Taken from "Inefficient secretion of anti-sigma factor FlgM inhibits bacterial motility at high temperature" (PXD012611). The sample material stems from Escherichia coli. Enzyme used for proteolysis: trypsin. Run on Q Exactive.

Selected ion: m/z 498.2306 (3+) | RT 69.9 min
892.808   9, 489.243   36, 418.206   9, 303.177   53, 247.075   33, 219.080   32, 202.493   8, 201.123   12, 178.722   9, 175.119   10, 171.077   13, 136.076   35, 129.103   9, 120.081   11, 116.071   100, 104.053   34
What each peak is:
ion	m/z
imm. M	104.053
y1	175.119
a2	219.080
b2	247.075
y2	303.177
y3	418.206
y4	489.243
Candidate: DMLEGVMDIADQR (confidence 90%)
Monoisotopic mass: 1491.6698 Da
Precursor error: +0.1 ppm
Explained intensity: 50%
Organism: Escherichia coli
Precursor neutral mass: 1491.670 Da
Order not shown by the fragments: D1-M2, L3-I9